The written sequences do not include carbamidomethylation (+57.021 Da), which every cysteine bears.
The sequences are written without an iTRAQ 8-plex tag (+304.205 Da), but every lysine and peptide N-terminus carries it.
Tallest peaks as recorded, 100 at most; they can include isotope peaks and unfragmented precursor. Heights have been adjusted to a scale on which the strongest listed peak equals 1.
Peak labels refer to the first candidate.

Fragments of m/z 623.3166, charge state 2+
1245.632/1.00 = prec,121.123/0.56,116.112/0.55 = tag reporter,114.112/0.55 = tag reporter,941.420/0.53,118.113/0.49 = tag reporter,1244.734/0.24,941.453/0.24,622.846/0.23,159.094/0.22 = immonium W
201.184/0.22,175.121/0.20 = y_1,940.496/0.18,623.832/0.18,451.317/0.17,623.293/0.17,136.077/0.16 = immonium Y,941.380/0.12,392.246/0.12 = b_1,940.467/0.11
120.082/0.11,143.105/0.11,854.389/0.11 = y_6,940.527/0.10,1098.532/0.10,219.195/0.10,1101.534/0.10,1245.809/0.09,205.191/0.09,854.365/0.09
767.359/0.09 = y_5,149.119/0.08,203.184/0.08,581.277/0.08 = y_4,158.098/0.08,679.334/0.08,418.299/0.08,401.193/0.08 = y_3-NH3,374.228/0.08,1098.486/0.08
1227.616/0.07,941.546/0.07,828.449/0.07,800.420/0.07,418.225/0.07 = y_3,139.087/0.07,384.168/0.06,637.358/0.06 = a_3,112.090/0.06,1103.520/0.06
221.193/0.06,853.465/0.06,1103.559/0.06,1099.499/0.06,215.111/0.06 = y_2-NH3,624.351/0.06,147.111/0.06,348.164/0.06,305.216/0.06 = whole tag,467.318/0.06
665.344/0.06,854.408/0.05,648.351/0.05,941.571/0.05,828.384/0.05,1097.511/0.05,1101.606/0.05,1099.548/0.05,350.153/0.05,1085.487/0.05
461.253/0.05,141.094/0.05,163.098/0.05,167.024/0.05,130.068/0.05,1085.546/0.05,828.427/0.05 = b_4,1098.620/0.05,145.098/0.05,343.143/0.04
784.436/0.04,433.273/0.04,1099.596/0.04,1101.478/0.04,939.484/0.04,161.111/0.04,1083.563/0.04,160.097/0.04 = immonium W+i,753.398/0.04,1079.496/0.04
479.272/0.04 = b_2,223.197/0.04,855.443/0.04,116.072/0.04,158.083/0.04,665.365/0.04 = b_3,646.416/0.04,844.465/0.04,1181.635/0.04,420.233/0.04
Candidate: SSWYWGR (prob. 99%)
Mods: only the fixed ones | Formula: C52[13C]7H80N15[15N]O14 | Theoretical neutral mass: 1244.6245 Da | Mass error: -4.7 ppm | Protein match: Adapter molecule crk (CRK, A0ABI8AMH7) | Position in protein: 80-86 | Precursor neutral mass: 1244.619 Da | Stretches of unproven order: W5-G6

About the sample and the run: Organism(s): Felis catus. Protein cleavage by trypsin. The instrument in this experiment was TripleTOF 5600.